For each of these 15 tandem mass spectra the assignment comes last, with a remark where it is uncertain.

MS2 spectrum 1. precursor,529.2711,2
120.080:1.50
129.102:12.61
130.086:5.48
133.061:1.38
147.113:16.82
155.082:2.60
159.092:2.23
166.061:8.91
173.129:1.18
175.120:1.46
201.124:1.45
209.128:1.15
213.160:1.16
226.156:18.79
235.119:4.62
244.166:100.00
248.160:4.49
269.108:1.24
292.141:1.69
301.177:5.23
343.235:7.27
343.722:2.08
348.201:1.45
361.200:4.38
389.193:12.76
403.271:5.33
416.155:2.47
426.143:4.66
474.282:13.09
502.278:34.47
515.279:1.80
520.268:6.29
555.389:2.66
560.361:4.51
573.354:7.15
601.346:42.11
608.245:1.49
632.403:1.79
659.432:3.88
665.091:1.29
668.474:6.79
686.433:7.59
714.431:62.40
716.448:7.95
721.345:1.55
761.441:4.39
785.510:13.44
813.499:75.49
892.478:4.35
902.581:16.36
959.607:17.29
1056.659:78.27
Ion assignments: none made
Peptide matches: not identified

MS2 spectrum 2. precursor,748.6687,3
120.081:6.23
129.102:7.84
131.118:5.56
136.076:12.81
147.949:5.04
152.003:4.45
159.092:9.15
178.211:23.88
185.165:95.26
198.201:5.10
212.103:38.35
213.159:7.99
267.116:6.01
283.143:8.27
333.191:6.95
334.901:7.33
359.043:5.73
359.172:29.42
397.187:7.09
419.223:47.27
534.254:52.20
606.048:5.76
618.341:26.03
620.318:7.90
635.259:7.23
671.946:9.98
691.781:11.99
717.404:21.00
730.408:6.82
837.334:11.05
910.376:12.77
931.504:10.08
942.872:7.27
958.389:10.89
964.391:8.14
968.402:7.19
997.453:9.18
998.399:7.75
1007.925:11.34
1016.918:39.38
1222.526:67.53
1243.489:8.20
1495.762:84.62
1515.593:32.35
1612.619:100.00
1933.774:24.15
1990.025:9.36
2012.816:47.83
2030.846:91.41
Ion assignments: none made
Peptide matches: no confident match

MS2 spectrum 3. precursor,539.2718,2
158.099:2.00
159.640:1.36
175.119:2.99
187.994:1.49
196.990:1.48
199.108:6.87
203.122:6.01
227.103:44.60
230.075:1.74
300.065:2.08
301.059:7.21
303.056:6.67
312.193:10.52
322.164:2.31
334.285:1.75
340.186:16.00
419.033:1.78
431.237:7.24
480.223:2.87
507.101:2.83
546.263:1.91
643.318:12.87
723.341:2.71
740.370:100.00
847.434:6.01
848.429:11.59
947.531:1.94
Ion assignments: none made
Peptide matches: unidentified

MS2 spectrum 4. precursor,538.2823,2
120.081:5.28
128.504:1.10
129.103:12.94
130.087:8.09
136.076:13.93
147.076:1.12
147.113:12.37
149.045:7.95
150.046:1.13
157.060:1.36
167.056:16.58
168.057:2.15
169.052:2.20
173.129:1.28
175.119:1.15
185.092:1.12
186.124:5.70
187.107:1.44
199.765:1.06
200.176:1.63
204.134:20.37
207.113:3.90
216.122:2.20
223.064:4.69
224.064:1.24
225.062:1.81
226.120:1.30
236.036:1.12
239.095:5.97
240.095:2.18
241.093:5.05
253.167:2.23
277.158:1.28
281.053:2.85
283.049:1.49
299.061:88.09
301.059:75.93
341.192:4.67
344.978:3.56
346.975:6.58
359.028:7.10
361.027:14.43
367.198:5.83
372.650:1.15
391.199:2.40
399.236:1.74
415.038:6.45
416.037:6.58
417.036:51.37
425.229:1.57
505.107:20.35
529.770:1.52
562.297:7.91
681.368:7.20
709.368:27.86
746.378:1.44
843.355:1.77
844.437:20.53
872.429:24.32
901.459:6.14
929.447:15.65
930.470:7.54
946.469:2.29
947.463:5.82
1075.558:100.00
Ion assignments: 147.113 y1 +K; 204.134 y2 +G; 367.198 y3 +Y; 399.236 b3 +IRE; 562.297 b4 +Y; 709.368 b5 +F; 872.429 b6 +Y; 929.447 b7 +G; 129.103 y1-H2O; 130.087 y1-NH3; 186.124 y2-H2O; 187.107 y2-NH3; 253.167 b2-NH3; 681.368 a5; 844.437 a6; 901.459 a7; 529.770 prec-NH3++; 1075.558 prec; 120.081 imm. F; 136.076 imm. Y
Peptide matches:
* IREYFYGK: probable
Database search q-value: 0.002

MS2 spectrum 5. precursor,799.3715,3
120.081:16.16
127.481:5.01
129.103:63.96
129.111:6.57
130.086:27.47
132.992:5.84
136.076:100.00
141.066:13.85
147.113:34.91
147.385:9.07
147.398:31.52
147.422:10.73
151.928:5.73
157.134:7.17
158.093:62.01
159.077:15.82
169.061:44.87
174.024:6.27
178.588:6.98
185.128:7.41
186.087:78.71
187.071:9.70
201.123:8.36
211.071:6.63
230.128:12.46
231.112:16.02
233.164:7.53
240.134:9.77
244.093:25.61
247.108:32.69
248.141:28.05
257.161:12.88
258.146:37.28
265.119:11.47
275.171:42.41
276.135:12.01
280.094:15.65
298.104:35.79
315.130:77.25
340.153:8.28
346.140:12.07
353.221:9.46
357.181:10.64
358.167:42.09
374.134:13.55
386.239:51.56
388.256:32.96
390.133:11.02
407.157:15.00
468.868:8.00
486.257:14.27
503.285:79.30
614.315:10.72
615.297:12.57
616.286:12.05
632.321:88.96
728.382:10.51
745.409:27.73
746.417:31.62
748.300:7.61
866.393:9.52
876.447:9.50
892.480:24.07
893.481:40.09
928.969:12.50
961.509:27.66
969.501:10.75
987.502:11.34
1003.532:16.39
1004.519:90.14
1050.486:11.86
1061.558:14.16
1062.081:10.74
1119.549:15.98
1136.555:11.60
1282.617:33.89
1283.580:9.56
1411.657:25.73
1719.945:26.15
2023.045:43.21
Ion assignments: none made
Peptide matches: no reliable match

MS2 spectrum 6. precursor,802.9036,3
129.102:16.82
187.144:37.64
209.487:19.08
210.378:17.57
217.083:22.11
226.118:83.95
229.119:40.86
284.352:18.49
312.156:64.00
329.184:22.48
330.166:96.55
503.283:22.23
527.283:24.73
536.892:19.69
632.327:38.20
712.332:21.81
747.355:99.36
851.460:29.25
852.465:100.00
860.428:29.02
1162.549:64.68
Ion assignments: none made
Peptide matches: no reliable match

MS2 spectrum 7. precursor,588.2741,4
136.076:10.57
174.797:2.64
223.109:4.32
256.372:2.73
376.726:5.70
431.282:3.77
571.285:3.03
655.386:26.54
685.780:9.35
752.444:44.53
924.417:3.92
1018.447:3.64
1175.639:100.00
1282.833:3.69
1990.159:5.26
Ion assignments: 924.417 y7; 136.076 imm. Y
Peptide matches:
* TM[Oxidation]QDSVEDFKTKYEEEINK: uncertain

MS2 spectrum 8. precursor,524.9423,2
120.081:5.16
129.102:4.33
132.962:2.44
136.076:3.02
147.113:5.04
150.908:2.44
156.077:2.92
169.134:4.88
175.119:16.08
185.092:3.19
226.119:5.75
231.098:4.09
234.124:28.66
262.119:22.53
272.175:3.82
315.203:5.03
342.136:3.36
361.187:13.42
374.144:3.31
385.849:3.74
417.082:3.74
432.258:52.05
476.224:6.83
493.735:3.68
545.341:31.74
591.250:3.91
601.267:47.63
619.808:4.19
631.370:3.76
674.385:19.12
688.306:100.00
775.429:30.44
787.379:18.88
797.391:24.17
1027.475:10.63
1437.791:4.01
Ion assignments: none made
Peptide matches: unidentified

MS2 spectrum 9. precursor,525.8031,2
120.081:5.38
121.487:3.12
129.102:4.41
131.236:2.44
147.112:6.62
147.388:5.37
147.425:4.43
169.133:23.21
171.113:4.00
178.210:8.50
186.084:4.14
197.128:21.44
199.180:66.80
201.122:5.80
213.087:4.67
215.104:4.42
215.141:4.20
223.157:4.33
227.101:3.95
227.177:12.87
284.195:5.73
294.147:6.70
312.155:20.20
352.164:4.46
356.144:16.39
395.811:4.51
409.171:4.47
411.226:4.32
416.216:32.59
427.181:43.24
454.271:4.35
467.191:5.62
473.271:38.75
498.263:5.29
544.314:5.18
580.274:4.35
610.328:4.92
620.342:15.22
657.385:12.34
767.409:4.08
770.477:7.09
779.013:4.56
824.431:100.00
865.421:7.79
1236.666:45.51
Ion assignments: 147.112 y1 +K; 473.271 y5; 620.342 y6 +F; 767.409 y7 +F; 824.431 y8 +G; 227.177 b2 +LI; 284.195 b3 +G; 129.102 y1-H2O; 657.385 b6-H2O; 199.180 a2; 171.113 int IG; 352.164 int GFF; 120.081 imm. F
Peptide matches:
* LIGFFPAASK: probable
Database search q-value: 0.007

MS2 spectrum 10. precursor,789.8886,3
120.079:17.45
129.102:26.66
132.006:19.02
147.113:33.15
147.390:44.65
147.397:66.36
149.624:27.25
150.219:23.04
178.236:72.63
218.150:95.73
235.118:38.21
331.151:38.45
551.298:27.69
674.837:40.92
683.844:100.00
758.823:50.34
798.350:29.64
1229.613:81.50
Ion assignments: none made
Peptide matches: unidentified

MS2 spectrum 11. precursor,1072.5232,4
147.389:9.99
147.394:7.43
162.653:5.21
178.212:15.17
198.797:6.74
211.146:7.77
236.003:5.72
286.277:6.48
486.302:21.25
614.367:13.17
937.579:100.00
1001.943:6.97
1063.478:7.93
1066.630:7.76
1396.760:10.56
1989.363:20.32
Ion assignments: 486.302 y4; 614.367 y5 +Q; 937.579 y8 +PLI; 1066.630 y9 +E; 1396.760 y12 +DNT; 211.146 int PL
Peptide matches:
* NTLGNKPM[Oxidation]FIDTAVAEKDEQDENNTVDNTEPLIQPTLR: uncertain

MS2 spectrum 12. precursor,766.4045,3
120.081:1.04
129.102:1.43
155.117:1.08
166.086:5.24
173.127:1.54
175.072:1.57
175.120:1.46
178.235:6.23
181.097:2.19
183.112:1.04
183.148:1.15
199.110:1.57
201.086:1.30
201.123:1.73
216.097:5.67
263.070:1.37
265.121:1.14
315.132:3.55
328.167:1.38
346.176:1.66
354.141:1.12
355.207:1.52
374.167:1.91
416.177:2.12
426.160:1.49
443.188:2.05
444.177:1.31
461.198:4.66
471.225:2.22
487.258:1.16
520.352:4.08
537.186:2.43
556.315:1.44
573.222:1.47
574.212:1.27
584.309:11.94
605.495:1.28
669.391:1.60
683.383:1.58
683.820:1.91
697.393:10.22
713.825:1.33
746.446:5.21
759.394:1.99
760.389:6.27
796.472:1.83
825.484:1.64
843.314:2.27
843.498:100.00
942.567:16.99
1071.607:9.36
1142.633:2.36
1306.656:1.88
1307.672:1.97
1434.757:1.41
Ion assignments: none made
Peptide matches: not identified

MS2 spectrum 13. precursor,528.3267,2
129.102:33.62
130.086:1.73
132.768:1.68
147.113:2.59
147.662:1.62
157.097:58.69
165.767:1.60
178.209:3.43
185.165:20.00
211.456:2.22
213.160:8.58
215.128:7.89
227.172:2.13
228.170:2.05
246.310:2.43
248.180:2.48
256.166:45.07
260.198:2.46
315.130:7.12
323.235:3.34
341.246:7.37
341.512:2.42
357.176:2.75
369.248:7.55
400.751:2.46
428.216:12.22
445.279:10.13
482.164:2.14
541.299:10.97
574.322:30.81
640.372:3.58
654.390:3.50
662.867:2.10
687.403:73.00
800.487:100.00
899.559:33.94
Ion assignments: 147.113 y1 +K; 260.198 y2 +L; 687.403 y6; 800.487 y7 +L; 400.751 y7++; 256.166 b3 +AIA; 369.248 b4 +L; 129.102 y1-H2O; 130.086 y1-NH3; 228.170 a3; 185.165 int VL-CO; 213.160 int VL; 428.216 int DVNV
Peptide matches:
* AIALDVNVLK: uncertain

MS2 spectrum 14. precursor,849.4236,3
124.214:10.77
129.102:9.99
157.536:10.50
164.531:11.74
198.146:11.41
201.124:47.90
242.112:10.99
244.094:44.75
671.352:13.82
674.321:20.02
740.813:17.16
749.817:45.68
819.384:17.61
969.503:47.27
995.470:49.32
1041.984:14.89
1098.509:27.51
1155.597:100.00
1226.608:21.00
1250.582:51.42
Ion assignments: none made
Peptide matches: none found

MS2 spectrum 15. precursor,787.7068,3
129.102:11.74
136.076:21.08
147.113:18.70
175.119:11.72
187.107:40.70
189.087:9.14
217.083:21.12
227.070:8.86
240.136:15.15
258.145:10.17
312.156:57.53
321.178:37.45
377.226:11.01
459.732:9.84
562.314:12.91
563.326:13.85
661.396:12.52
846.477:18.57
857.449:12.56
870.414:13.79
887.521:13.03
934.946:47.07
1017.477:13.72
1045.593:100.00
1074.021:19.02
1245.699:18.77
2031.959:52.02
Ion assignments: none made
Peptide matches: unassigned

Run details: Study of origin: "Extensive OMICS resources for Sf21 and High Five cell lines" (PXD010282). Species listed for the study: Spodoptera frugiperda and Trichoplusia ni. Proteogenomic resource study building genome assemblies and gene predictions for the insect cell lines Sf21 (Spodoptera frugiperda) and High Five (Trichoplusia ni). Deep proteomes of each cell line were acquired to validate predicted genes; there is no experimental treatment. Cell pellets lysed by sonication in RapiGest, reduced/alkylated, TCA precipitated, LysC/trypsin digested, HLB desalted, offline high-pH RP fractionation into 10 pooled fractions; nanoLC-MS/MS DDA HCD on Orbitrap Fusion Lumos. Proteins were subjected to digestion with trypsin. Fragments with a clear isotope pattern were recalculated as singly charged ions.